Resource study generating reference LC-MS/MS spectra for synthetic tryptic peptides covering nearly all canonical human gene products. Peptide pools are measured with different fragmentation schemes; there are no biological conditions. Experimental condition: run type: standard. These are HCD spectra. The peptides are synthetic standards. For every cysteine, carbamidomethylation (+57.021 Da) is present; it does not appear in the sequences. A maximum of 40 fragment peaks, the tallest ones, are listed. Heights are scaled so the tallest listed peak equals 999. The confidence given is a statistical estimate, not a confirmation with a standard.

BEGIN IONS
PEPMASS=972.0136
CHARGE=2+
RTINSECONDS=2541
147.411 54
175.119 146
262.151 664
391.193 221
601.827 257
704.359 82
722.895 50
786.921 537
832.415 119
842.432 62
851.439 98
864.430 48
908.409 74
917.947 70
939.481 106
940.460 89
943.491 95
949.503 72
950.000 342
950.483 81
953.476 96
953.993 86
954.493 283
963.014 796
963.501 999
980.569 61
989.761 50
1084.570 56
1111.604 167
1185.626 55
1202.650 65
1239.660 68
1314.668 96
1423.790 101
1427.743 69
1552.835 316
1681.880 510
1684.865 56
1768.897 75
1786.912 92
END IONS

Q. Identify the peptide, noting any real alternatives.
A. LQEQLETLRQALEESR, probability 99%

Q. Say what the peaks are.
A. 175.119 y1, 262.151 y2, 391.193 y3, 601.827 y10(2+), 704.359 y6, 722.895 y12(2+), 786.921 y13(2+), 832.415 y7, 842.432 b7, 851.439 y14(2+), 963.014 p-H2O(2+), 963.501 p-NH3(2+), 1084.570 y9-NH3, 1111.604 b9, 1185.626 y10-NH3, 1202.650 y10, 1239.660 b10, 1314.668 y11-NH3, 1423.790 b12, 1427.743 y12-NH3, 1552.835 b13, 1681.880 b14, 1684.865 y14-NH3, 1768.897 b15

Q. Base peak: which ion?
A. Assignment for m/z 963.501: p-NH3(2+), i.e. the whole peptide after loss of ammonia.

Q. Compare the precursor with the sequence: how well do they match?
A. The computed m/z is 972.0133; the error is therefore +0.3 ppm.

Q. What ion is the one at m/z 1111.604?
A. m/z 1111.604 is due to b9, that is, the first 9 residues (LQEQLETLR), charge 1+.